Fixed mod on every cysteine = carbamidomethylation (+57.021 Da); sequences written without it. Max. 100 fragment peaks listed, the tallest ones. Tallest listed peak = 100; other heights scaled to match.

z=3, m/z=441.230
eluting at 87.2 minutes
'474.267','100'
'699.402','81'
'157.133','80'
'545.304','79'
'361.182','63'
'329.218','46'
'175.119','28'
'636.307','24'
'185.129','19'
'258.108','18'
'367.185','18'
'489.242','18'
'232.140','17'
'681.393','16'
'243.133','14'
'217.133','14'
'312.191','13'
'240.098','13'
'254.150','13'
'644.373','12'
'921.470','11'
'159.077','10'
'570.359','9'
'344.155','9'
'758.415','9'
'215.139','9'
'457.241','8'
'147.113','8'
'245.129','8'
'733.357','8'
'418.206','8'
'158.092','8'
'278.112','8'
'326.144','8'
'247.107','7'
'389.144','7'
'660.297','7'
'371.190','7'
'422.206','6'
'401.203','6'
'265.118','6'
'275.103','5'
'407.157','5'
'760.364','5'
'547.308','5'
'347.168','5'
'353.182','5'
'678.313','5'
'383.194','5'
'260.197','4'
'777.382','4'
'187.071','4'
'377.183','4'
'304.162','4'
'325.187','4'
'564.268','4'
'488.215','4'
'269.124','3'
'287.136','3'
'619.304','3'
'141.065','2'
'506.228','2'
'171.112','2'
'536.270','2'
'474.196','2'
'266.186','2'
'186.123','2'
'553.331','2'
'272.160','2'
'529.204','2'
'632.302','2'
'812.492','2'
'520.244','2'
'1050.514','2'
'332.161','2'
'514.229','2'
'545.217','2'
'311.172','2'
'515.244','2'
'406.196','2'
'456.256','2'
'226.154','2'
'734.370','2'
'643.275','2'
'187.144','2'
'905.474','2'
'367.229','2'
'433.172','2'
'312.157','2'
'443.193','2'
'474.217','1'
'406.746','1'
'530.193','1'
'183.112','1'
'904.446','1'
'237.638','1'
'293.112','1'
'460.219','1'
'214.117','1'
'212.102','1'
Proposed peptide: GTIEYNVALGER [99%]
Modified residues: none
Formula: C57H92N16O20
Calculated mass: 1320.6674 Da
Intensity explained: 58%
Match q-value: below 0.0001
Species: Bdellovibrio bacteriovorus
Stretches of unproven order: G1-T2
Assignments:
y4: 474.267
int. AL-CO: 157.133
y5: 545.304
y3: 361.182
y1: 175.119
int. AL: 185.129
int. IE: 243.133
b3-H2O: 254.150
y6: 644.373
y8: 921.470
b2: 159.077
y3-NH3: 344.155
y7: 758.415
int. TI: 215.139
y4-NH3: 457.241
y1-NH3: 158.092
int. YN: 278.112
int. EYN-H2O: 389.144
b6-H2O: 660.297
int. ALGE: 371.190
b4: 401.203
int. EY-CO: 265.118
int. EY-H2O: 275.103
int. EYN: 407.157
b6: 678.313
b4-H2O: 383.194
b7: 777.382
int. GE: 187.071
int. YNV: 377.183
y2: 304.162
b5: 564.268
y2-NH3: 287.136
b2-H2O: 141.065
int. EYNV: 506.228
int. VA: 171.112
a5: 536.270
int. NV-CO: 186.123
b3: 272.160
y9: 1050.514
int. IEY: 406.196
y4-H2O: 456.256
int. TI-CO: 187.144
y8-NH3: 904.446
y4^2: 237.638
int. EY: 293.112
int. NV: 214.117

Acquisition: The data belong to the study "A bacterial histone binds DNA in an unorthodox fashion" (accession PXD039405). Experimental condition: organism: Bdellovibrio bacteriovorus; material: cells; extract: whole cell extract; method: Q Exactive, HCD, 120 min gradient. For digestion, trypsin was used. Fragmentation type: HCD.